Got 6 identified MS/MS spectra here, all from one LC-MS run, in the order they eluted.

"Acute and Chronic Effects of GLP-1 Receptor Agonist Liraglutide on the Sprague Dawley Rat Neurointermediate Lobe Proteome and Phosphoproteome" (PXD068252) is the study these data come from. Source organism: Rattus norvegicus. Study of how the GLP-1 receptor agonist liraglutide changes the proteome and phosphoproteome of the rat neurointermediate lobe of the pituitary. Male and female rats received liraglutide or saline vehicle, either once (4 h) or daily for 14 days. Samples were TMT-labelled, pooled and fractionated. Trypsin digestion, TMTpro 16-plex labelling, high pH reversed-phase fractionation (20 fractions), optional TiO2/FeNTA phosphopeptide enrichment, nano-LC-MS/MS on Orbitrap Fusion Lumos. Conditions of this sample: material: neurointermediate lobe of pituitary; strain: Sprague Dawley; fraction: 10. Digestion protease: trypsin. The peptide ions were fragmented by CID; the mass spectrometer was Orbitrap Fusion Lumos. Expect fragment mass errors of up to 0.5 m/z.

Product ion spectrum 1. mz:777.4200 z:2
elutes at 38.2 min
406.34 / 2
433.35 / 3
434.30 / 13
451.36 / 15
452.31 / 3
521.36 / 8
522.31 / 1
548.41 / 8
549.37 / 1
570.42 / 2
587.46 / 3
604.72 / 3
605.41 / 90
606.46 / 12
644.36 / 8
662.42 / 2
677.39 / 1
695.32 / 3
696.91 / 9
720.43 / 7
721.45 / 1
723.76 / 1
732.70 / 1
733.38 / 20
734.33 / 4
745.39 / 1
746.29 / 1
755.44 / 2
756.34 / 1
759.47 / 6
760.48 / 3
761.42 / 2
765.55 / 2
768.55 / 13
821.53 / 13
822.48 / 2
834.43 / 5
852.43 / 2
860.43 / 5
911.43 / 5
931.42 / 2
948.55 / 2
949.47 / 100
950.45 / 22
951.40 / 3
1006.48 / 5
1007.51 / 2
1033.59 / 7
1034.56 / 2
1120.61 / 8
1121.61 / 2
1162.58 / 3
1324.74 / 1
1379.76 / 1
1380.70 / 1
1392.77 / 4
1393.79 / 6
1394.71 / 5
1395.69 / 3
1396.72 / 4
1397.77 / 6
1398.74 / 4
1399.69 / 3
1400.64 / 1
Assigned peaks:
451.36	y1 +K[+304.2071]
548.41	y2 +P
605.41	y3 +G
720.43	y4 +N[+0.9840]
821.53	y5 +T
1033.59	y7 +PD
1120.61	y8 +S
434.30	b1 +[+304.2071]-E
521.36	b2 +S
733.38	b4 +PD
834.43	b5 +T
949.47	b6 +N[+0.9840]
1006.48	b7 +G
433.35	y1-H2O
587.46	y3-H2O
931.42	b6-H2O
768.55	parent-H2O^2+
452.31	y1 M+1
522.31	b2 M+1
549.37	y2 M+1
606.46	y3 M+1
721.45	y4 M+1
734.33	b4 M+1
822.48	y5 M+1
950.45	b6 M+1
1007.51	b7 M+1
1034.56	y7 M+1
1121.61	y8 M+1
Sequences that fit: {"[+304.2071]-ESPDTN[+0.9840]GPK[+304.2071]": "high"}

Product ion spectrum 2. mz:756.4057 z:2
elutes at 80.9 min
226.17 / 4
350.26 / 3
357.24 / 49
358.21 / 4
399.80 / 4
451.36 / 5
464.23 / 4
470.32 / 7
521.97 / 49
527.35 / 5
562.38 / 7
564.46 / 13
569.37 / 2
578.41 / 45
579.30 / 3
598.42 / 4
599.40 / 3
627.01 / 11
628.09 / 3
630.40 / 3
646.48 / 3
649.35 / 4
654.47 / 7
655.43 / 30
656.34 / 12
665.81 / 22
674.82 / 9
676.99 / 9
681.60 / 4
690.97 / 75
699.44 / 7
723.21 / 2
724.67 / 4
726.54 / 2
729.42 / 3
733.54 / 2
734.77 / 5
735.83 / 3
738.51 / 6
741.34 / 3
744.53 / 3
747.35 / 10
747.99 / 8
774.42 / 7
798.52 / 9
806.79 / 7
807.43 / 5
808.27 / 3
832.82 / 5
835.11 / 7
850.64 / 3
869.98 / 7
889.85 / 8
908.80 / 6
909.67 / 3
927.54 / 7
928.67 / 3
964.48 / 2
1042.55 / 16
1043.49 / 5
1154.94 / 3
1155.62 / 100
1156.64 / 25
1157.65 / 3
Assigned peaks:
357.24	y4
470.32	y5 +L
562.38	b3 +[+304.2071]-AAD
699.44	b4 +H
798.52	b5 +V
927.54	b6 +E
1042.55	b7 +D
521.97	b7^2+
1155.62	b8 +L
578.41	b8^2+
627.01	b9^2+ +P
655.43	b10^2+ +G
690.97	b11^2+ +A
747.35	parent-H2O^2+
358.21	y4 M+1
928.67	b6 M+1
1043.49	b7 M+1
1156.64	b8 M+1
Sequences that fit: {"[+304.2071]-AADHVEDLPGAL": "high"}

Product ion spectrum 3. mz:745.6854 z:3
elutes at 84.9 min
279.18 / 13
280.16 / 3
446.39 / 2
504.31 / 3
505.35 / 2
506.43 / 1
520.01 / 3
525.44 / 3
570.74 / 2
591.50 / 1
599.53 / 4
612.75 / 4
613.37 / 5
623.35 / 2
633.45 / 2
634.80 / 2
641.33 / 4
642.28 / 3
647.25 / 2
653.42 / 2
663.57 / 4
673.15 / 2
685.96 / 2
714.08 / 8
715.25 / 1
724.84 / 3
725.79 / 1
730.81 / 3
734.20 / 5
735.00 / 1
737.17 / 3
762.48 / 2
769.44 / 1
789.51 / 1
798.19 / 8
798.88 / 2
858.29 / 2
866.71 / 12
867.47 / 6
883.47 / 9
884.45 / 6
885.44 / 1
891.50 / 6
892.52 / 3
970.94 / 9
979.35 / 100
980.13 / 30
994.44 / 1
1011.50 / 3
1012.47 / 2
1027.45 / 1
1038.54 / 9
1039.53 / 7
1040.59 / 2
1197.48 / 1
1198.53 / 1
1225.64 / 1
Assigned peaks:
279.18	y2 +PY
641.33	y5 +HPQ
883.47	y7 +NQ
1011.50	y8 +Q
599.53	y9^2+ +W
673.15	y10^2+ +F
762.48	b4
891.50	b5 +E
1038.54	b6 +F
612.75	b7^2+ +W
798.19	b10^2+ +QNQ
979.35	b13^2+ +HPQ
724.84	b9-H2O^2+
970.94	b13-NH3^2+
866.71	y13^2+ or b11^2+
884.45	y7 M+1
892.52	b5 M+1
1012.47	y8 M+1
1039.53	b6 M+1
Sequences that fit: {"[+304.2071]-QAEEEFWQNQHPQPY": "high"}

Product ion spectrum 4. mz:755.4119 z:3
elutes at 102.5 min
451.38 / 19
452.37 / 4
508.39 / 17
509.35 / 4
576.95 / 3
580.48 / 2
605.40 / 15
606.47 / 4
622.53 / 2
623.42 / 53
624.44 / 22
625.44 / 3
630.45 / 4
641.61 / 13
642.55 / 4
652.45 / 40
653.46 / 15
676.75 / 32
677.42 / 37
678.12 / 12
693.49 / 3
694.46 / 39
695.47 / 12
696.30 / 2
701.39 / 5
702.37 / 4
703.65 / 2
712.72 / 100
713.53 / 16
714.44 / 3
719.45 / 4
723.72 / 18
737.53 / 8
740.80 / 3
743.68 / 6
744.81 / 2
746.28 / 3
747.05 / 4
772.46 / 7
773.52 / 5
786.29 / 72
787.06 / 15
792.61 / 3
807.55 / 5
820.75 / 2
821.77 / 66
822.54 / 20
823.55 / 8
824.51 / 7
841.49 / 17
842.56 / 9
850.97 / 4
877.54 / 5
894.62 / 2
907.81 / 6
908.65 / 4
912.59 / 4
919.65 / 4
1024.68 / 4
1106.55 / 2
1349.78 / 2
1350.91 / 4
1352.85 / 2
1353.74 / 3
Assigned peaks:
451.38	y1 +K[+304.2071]
508.39	y2 +G
623.42	y3 +N[+0.9840]
694.46	y4 +A
841.49	y5 +F
912.59	y6 +A
652.45	b3 +[+304.2071]-TFV
877.54	b5 +PQ
1024.68	b6 +F
576.95	b7^2+ +Q
641.61	b8^2+ +E
1352.85	b9 +A
676.75	b9^2+
712.72	b10^2+ +A
786.29	b11^2+ +F
821.77	b12^2+ +A
605.40	y3-H2O
894.62	y6-H2O
452.37	y1 M+1
509.35	y2 M+1
653.46	b3 M+1
695.47	y4 M+1
842.56	y5 M+1
Sequences that fit: {"[+304.2071]-TFVPQFQEAAFAN[+0.9840]GK[+304.2071]": "fairly high"}

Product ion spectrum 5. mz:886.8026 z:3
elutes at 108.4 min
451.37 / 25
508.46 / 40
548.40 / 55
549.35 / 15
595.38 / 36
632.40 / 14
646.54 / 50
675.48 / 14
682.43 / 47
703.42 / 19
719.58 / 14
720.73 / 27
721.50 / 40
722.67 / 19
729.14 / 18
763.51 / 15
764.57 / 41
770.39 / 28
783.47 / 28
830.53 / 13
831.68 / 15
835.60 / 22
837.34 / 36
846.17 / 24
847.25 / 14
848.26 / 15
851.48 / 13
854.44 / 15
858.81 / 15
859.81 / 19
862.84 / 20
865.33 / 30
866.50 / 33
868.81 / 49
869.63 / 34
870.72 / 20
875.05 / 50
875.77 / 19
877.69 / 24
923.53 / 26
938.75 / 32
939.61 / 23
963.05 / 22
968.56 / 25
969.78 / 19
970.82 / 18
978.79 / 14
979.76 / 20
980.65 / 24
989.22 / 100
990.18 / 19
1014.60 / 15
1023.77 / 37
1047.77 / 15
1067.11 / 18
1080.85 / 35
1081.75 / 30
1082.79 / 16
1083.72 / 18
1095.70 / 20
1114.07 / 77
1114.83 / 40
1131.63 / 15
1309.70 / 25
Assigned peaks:
451.37	y1 +K[+304.2071]
508.46	y2 +G
595.38	y3 +S
682.43	y4 +S
783.47	y5 +T
968.56	y7 +GQ
1131.63	y8 +Y
868.81	y14^2+
978.79	y16^2+ +GY
632.40	b3 +[+304.2071]-DVL
703.42	b4 +A
923.53	b6 +GY
1309.70	b10
729.14	b11^2+ +F
764.57	b12^2+ +A
846.17	b13^2+ +Y
938.75	b15^2+ +GQ
989.22	b16^2+ +T
646.54	b10-H2O^2+
1023.77	b17-H2O^2+
1067.11	b18-H2O^2+
675.48	y10^2+ or a4
1095.70	b19-H2O^2+ or b8
Sequences that fit: {"[+304.2071]-DVLAGYN[+0.9840]GTIFAYGQTSSGK[+304.2071]": "fairly high"}

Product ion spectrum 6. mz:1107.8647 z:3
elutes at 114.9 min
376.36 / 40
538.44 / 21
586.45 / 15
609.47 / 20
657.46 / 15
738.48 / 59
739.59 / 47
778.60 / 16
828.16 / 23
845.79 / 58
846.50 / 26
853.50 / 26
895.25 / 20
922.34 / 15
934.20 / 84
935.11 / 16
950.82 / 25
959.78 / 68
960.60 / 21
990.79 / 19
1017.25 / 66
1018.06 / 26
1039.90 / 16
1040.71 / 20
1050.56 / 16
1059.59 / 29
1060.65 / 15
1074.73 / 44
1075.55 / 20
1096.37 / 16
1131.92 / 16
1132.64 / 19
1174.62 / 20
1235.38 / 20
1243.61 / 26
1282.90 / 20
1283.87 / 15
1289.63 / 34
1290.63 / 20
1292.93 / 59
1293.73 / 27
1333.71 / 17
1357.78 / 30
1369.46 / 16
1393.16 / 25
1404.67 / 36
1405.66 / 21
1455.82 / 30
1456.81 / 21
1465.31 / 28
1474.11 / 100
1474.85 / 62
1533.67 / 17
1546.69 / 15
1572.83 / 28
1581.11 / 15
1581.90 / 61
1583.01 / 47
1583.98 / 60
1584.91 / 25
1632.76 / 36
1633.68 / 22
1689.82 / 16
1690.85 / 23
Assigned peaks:
538.44	y2 +SK[+304.2071]
609.47	y3 +A
738.48	y4 +E
853.50	y5 +D
1243.61	y8 +ENF
1455.82	y10 +LV
1689.82	y12 +PD[+21.9819]
845.79	y12^2+
895.25	y13^2+ +V
959.78	y14^2+ +E
1017.25	y15^2+ +D
1074.73	y16^2+ +D
1131.92	y17^2+ +D
1282.90	y20^2+ +GED
1474.11	y24^2+
376.36	b1 +[+304.2071]-A
586.45	b3 +PL
657.46	b4 +A
1059.59	b8
1174.62	b9 +D
1289.63	b10 +D
1404.67	b11 +D
1533.67	b12 +E
1632.76	b13 +V
934.20	b15^2+ +PD[+21.9819]
990.79	b16^2+ +L
1039.90	b17^2+ +V
1235.38	b20^2+ +ENF
1292.93	b21^2+ +D
1060.65	b8 M+1
1290.63	b10 M+1
1405.66	b11 M+1
1456.81	y10 M+1
1633.68	b13 M+1
Sequences that fit: {"[+304.2071]-APLATGEDDDDEVPDLVENFDEASK[+304.2071] and a sodium ion in place of a proton (+21.982 Da), position not fixed by the fragments": "fairly high"}